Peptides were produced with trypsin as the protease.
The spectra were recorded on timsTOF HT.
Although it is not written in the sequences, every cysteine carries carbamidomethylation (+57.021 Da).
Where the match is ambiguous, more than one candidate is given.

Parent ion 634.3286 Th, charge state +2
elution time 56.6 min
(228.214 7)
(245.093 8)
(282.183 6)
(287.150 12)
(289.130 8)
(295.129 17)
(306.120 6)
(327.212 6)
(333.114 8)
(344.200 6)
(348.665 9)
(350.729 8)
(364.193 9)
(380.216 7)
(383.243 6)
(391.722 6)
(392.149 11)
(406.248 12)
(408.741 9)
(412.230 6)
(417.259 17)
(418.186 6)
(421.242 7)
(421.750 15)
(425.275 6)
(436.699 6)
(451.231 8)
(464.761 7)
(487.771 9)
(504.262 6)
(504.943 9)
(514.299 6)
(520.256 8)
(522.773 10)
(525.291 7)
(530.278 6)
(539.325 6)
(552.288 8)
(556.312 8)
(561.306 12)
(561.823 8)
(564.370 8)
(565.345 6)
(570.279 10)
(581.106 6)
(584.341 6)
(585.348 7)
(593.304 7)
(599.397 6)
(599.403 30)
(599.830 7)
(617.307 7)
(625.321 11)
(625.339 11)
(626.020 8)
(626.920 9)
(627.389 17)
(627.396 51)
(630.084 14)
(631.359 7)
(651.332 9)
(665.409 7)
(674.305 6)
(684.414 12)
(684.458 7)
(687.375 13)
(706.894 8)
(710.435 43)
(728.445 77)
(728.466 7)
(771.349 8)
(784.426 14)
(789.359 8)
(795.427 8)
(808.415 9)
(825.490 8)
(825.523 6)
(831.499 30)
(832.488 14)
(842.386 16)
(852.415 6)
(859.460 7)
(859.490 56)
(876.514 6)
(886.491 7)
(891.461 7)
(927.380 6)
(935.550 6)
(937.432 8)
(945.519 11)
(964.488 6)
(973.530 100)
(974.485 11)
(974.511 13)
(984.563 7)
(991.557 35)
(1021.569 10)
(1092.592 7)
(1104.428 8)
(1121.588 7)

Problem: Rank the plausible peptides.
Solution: FRLPLTMNFE, 99%

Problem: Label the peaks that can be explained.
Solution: 295.129: y2, 964.488: y8, 417.259: b3, 627.396: b5, 728.445: b6, 859.490: b7, 973.530: b8, 392.149: y3-NH3, 287.150: b2-NH3, 710.435: b6-H2O, 421.242: b7-H2O++, 552.288: b9-NH3++, 599.403: a5, 625.321: p-H2O++, 425.275: int(LPLT)

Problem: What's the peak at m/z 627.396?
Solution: m/z 627.396: b5, the first 5 residues (FRLPL), charge 1+.

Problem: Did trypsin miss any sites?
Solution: Yes, 1: after R2.

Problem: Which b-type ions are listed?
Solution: b3, b5, b6, b7 and b8.

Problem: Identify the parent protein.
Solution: Energy transducer TonB (D1631_17600, A0A3M7TJZ0), residues 271 to 280; number of other genes with the same peptide: 1.